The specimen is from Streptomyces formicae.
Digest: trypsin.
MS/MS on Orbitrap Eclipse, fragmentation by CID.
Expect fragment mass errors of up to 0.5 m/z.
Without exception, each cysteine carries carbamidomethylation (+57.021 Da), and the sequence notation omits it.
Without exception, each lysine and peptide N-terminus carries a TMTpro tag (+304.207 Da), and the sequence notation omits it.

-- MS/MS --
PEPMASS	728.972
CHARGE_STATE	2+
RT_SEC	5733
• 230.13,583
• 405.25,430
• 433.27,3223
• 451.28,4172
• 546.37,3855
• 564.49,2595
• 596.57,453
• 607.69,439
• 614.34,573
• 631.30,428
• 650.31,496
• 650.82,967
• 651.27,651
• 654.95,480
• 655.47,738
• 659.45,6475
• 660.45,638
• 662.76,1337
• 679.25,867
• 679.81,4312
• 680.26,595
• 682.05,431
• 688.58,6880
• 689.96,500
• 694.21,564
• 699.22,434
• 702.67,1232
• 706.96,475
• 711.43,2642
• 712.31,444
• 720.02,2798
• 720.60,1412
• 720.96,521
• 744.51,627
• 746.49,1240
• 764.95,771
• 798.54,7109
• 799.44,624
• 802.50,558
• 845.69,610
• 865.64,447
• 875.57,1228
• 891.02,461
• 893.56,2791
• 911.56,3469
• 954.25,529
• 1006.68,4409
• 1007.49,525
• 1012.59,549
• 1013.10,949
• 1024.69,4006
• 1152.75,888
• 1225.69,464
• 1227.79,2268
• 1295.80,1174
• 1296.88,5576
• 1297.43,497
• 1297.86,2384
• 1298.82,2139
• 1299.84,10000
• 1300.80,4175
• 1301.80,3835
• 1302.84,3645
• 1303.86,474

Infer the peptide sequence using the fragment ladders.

Precursor (2+) at m/z 728.972: neutral mass 1455.929 Da.

The y ladder begins at 19.018 (water plus a proton) and is read from the C-terminus:
y1 451.28: +432.26 = K(+304.21)
y2 564.49: +113.21 = L/I
y3 711.43: +146.94 = F
y4 798.54: +87.11 = S
y5 911.56: +113.02 = L/I
y6 1024.69: +113.13 = L/I
Last y ion to whole peptide (MH+): 432.25 = Q with the terminal +304.21

b series, reading in from the N-terminus, initial value a proton (1.007):
b1 433.27: +432.26 = Q with the terminal +304.21
b2 546.37: +113.10 = L/I
b3 659.45: +113.08 = L/I
b4 746.49: +87.04 = S
b5 893.56: +147.07 = F
b6 1006.68: +113.12 = L/I
Taking water and the last b ion from MH+ leaves 432.25 = K(+304.21)

Peptide matched to the spectrum: QLLSFLK, computed mass 1455.931 Da. The steps do not tell L from I, so the letters chosen there are not shown by the ladders.

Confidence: almost certain
Identified fragments:
y4: 798.54
b3: 659.45
b6: 1006.68
y1: 451.28
y6: 1024.69
b2: 546.37
y5: 911.56
b1: 433.27
precursor-H2O++: 720.02
b5: 893.56
y3: 711.43
y2: 564.49
b4: 746.49
b5-H2O: 875.57
b3 13C: 660.45
y4 13C: 799.44
b6 13C: 1007.49
a5: 865.64
y3 13C: 712.31
a1: 405.25